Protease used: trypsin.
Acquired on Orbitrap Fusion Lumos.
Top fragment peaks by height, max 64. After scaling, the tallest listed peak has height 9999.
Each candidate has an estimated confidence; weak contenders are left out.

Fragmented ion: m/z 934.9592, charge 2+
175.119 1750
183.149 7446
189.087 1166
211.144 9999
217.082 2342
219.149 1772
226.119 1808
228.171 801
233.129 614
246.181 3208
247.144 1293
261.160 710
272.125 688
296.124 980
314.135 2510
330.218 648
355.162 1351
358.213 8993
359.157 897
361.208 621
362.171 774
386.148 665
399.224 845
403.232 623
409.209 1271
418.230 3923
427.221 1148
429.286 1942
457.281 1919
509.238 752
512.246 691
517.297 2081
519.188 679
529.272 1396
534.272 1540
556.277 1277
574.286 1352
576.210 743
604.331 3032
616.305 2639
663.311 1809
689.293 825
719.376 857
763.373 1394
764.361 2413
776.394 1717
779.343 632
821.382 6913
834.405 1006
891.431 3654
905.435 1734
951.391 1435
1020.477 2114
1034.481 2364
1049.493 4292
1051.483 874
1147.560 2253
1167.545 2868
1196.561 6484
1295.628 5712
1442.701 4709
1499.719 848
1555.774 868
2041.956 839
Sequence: SEPLFVFDLGC(cam)SVGDVK, probability 99%
Chemical formula: C84H129N19O27S; Precursor error: +0.7 ppm; Bonds covered: 13 of 16; Measured neutral mass: 1867.904 Da
Marked peaks:
mz,ion
246.181,y2
361.208,y3
418.230,y4
517.297,y5
604.331,y6
764.361,y7
821.382,y8
1049.493,y10
1196.561,y11
1295.628,y12
1442.701,y13
1555.774,y14
217.082,b2
314.135,b3
427.221,b4
574.286,b5
228.171,y2-H2O
296.124,b3-H2O
409.209,b4-H2O
556.277,b5-H2O
189.087,a2
399.224,a4
183.149,internal-PL-CO
211.144,internal-PL
219.149,internal-FV-CO
247.144,internal-FV
261.160,internal-LF
272.125,internal-VGD
358.213,internal-PLF
359.157,internal-SVGD
362.171,internal-VFD
457.281,internal-PLFV
509.238,internal-FVFD
719.376,internal-PLFVFD